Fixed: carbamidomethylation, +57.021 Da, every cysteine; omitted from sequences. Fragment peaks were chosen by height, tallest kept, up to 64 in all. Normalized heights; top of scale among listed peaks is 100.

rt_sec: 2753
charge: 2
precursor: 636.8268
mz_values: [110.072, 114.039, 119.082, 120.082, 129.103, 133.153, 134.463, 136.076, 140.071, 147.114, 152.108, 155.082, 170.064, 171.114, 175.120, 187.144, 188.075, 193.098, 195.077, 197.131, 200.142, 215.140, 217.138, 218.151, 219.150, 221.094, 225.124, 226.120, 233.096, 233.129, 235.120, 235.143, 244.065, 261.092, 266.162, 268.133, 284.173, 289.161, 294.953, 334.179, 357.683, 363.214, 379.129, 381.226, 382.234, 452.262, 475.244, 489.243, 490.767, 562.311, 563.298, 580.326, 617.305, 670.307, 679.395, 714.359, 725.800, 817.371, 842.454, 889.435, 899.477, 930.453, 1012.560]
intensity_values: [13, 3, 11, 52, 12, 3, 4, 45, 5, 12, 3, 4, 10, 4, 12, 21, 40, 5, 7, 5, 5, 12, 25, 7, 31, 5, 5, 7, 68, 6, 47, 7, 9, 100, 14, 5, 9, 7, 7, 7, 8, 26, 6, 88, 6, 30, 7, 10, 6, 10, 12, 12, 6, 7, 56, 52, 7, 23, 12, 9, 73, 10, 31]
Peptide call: MELGYVQAPHK, probability 99%
Modifications: none
Chemical formula: C57H89N15O16S
Precursor mass error: +4.6 ppm
Share of listed intensity explained: 59%
Species: Homo sapiens
Explained peaks:
mz,ion
110.07,imm H
129.10,y1-18
136.08,imm Y
147.11,y1
171.11,int. LG
193.10,int. GY-28
221.09,int. GY
233.10,a2
235.12,int. PH
261.09,b2
266.16,y2-18
284.17,y2
334.18,int. LGY
363.21,y3-18
381.23,y3
452.26,y4
563.30,y5-17
580.33,y5
679.40,y6
842.45,y7
899.48,y8
1012.56,y9

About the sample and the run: Sample origin: Homo sapiens. Fragmentation mode: HCD.